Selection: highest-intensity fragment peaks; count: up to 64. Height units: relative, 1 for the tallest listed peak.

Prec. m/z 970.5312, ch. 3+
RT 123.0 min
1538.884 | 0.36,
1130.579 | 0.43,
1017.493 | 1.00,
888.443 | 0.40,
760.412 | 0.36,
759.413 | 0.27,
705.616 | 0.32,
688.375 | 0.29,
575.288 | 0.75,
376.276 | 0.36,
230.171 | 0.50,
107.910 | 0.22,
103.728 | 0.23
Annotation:
- 1017.493: b7+
- 575.288: b3+
- 230.171: tag ion
- 1130.579: b8+
- 888.443: b6+
- 760.412: b5+ isotope
- 376.276: y1+
- 688.375: b4+
- 759.413: b5+
Ranked matches:
#1 (+229.16)-DTELAEELLQWFLDENK(+229.16)K(+229.16) via the M+1 peak: moderate
#2 (+229.16)-DTELAEELLQWFLEDDK(+229.16)K(+229.16): very weak
The evidence is split between these peptides.
Measured neutral mass: 2908.572 Da (M+1 peak)

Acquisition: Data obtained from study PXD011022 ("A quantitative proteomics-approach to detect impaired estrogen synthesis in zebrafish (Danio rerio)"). Source organism: Danio rerio. Experimental condition: material: liver; time: 21 days exposure. Digestion protease: trypsin. Spectrometer: Q Exactive.